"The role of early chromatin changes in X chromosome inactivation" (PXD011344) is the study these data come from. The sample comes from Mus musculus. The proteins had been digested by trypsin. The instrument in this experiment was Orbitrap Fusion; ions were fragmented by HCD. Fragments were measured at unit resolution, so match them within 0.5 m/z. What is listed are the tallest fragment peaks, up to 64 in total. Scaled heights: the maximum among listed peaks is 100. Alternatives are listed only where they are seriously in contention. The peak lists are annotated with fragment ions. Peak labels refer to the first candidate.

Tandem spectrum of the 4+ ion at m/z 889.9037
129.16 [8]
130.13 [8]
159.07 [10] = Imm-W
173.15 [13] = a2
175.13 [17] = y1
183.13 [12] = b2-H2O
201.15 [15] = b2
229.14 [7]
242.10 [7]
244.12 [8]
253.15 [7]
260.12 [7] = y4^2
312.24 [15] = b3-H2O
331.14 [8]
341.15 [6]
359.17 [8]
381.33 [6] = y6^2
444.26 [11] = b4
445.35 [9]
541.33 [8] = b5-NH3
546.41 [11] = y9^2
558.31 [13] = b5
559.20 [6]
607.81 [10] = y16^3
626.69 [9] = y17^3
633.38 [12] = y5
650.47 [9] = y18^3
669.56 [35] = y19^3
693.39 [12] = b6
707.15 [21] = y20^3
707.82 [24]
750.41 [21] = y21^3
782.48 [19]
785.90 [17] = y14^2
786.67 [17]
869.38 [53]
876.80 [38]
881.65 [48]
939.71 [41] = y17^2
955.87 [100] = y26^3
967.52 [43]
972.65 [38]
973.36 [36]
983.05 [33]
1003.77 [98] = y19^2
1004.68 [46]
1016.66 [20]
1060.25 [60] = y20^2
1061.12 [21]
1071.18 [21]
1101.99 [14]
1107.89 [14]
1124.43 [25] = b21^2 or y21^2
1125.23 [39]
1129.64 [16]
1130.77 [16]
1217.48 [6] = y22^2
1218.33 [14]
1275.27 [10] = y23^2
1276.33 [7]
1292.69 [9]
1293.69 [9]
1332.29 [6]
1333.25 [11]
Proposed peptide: LSENNC(diox)SLDDWEIGAGHLSSSAFNSEKNESKR [0.75]; LSENNCSLDDW(diox)EIGAGHLSSSAFNSEKNESKR [0.10]
The peaks do not settle the modification site.
Species: Mus musculus